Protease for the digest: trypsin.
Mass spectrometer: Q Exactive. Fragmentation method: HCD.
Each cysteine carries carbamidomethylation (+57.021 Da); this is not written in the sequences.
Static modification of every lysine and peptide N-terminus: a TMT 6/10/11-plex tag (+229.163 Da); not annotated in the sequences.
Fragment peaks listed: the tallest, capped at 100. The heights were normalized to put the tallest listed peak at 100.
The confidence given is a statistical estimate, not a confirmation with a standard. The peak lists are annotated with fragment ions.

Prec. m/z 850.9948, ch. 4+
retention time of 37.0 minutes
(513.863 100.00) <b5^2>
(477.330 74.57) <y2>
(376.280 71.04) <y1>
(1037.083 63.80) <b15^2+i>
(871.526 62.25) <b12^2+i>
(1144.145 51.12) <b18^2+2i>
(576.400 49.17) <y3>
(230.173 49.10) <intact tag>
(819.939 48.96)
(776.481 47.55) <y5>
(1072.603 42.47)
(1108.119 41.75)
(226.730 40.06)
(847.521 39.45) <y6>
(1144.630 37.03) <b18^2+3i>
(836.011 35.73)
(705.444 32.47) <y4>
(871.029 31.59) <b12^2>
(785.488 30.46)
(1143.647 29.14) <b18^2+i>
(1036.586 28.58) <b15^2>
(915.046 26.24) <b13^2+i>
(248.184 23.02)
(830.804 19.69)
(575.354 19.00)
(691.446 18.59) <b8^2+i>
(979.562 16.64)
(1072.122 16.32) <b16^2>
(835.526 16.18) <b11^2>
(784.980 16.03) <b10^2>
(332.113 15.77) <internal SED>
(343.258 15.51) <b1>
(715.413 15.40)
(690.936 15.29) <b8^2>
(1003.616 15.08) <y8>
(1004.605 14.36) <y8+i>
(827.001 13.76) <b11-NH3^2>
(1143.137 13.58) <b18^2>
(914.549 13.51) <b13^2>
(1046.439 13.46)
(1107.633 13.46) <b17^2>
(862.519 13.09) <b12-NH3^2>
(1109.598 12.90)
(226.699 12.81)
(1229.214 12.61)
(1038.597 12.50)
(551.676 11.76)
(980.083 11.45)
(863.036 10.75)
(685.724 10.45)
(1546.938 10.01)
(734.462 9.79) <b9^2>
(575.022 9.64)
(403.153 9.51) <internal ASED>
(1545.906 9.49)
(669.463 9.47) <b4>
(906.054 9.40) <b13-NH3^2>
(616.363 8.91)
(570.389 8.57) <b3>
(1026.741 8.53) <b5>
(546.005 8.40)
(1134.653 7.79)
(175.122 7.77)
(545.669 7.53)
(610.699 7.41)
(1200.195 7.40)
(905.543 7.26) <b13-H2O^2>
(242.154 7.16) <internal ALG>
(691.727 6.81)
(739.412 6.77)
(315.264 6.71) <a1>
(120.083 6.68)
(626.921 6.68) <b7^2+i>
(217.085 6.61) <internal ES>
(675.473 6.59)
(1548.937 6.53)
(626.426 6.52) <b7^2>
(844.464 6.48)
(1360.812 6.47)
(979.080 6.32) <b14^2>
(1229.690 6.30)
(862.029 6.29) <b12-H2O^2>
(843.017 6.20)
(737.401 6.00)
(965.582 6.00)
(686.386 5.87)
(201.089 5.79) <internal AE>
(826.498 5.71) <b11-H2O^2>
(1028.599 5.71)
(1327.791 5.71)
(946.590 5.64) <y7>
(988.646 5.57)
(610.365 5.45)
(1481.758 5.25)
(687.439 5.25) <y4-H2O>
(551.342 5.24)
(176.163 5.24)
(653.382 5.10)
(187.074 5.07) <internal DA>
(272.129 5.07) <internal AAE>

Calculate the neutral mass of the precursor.
Subtract 1.00728 from the m/z and multiply the result by 4: 3399.950 Da.

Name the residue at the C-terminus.
Lysine (K).

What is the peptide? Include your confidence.
INLVKPQESTTASEDAAALGVAAEVTK
Reliability: 99%
Alternative assignments: none found

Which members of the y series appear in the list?
y1, y2, y3, y4, y5, y6, y7 and y8.

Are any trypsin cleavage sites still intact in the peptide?
No missed sites.

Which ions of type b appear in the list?
b1, b3, b4, b5, b7, b8, b9, b10, b11, b12, b13, b14, b15, b16, b17 and b18.

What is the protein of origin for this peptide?
YTH domain-containing protein ECT3 (ECT3, F4K1Z0), residues 448 to 474 (other genes whose proteins hold it: 4).